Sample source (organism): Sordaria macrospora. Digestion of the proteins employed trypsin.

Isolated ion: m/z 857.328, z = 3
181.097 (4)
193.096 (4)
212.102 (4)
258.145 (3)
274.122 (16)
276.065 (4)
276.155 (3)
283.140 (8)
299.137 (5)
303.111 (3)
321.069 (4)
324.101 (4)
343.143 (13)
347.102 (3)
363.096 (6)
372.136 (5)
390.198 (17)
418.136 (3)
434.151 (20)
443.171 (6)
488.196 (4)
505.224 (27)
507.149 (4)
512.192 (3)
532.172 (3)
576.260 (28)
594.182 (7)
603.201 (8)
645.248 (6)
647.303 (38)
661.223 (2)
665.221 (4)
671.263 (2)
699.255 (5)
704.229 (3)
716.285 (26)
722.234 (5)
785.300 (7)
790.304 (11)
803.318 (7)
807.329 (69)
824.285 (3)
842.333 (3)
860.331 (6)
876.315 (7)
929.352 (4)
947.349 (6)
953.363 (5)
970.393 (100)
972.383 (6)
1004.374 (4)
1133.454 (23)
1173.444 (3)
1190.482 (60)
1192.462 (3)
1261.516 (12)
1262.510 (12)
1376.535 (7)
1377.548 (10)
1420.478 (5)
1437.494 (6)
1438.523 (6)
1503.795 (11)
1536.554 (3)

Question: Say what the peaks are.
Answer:
mz,ion
276.155,y2+ +EK
390.198,y3+ +N
505.224,y4+ +D
576.260,y5+ +A
647.303,y6+ +A
807.329,y7+ +C[Carbamidomethyl]
970.393,y8+ +Y
1133.454,y9+ +Y
1190.482,y10+ +G
1261.516,y11+ +A
1376.535,y12+ +D
274.122,b2+ +IC[Carbamidomethyl]
434.151,b3+ +C[Carbamidomethyl]
645.248,b5+ +PN
716.285,b6+ +A
803.318,b7+ +S
860.331,b8+ +G
258.145,y2-H2O+
488.196,y4-NH3+
790.304,y7-NH3+
953.363,y8-NH3+
1173.444,y10-NH3+
699.255,b6-NH3+
785.300,b7-H2O+
842.333,b8-H2O+
929.352,b9-H2O+
1420.478,b14-NH3+
212.102,PN internal
276.065,C[Carbamidomethyl]D internal
283.140,PNA internal
303.111,C[Carbamidomethyl]AA internal
321.069,C[Carbamidomethyl]C[Carbamidomethyl] internal
324.101,YC[Carbamidomethyl] internal
347.102,C[Carbamidomethyl]DA internal
363.096,SC[Carbamidomethyl]D internal
372.136,C[Carbamidomethyl]PN internal
418.136,C[Carbamidomethyl]AAD internal
443.171,C[Carbamidomethyl]PNA internal
1262.510,y11+ iso1
1377.548,y12+ iso1

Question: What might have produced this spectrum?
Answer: IC[Carbamidomethyl]C[Carbamidomethyl]PNASGSSC[Carbamidomethyl]DAGYYC[Carbamidomethyl]AADNEK
Confidence: very high